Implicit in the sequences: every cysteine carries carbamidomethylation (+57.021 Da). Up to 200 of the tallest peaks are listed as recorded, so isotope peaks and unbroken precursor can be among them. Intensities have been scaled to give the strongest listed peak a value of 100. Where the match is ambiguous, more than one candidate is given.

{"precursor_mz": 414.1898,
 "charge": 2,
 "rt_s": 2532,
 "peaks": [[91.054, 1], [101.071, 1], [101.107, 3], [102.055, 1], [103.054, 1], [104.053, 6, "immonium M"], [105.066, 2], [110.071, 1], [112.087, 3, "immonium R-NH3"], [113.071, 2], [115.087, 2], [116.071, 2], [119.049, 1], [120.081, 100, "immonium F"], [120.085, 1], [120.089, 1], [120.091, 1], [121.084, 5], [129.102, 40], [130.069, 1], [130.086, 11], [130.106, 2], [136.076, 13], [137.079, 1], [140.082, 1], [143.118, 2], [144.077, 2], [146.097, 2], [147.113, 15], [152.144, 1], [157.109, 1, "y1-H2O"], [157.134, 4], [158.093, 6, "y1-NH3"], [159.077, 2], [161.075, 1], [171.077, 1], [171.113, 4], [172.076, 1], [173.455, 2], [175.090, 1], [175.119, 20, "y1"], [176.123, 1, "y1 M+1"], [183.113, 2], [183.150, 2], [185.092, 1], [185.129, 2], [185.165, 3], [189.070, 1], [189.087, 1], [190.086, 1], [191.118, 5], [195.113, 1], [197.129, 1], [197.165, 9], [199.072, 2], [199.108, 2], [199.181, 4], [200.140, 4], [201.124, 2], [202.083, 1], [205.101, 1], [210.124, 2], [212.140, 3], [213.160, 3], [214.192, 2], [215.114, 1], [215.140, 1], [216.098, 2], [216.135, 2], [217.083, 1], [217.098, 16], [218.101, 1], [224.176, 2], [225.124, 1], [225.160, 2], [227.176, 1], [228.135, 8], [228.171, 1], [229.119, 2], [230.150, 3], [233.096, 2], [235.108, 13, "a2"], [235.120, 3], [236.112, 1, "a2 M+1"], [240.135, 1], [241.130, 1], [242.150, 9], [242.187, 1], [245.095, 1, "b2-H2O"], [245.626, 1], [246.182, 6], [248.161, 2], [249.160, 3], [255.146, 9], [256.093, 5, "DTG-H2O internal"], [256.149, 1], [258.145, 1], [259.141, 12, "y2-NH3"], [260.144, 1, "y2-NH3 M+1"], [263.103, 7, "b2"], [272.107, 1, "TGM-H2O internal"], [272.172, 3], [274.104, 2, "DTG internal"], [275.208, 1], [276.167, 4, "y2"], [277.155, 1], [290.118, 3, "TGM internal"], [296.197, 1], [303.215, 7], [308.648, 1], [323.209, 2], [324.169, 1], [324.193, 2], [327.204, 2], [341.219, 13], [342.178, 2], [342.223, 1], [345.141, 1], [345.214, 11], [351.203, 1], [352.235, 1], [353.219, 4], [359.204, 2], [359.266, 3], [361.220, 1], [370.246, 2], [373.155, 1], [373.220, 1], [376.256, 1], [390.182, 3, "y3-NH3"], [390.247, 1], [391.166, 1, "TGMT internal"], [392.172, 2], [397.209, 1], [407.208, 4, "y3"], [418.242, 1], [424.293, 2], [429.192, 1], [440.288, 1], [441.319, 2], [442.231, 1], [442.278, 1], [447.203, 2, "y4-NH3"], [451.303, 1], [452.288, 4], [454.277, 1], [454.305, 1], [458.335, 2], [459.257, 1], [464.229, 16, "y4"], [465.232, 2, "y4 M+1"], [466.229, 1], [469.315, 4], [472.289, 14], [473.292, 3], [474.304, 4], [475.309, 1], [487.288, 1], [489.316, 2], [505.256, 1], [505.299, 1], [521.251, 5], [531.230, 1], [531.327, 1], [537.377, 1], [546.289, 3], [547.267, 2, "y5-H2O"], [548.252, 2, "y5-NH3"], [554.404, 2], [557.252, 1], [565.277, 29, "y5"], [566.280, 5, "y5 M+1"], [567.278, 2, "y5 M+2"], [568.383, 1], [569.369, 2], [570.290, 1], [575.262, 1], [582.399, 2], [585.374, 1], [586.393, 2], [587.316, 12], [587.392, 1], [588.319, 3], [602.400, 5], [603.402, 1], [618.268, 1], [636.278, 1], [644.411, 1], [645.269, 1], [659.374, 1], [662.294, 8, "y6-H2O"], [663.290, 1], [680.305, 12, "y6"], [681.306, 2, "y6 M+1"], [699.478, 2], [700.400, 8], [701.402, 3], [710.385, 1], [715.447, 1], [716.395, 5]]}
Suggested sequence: FDTGMTR [confident]
Mass error: +0.9 ppm | Matched intensity: 38% | Backbone bonds with an ion: 6 of 6 | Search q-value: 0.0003 | Protein match: Alanine racemase (alr, Q8RGA2) | Taxon: Fusobacterium nucleatum | Observed mass: 826.365 Da | Order not shown by the fragments: none
Looks chimeric with: KIQVIVK, charge 2, m/z 414.29; its peaks: 147.113 -> y1 | 242.187 -> b2 | 246.182 -> y2 | 359.266 -> y3 | 370.246 -> b3 | 458.335 -> y4 | 469.315 -> b4 | 582.399 -> b5 | 586.393 -> y5 | 699.478 -> y6

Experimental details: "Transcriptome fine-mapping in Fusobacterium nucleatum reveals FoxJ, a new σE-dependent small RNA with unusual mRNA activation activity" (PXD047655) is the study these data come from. Sample: Fusobacterium nucleatum subsp. nucleatum ATCC 23726. Experimental condition: strain: ATCC 23726; material: cells; genome: NZ_CP028109.1. Protease for the digest: trypsin. MS/MS on Orbitrap Fusion, fragmentation by HCD.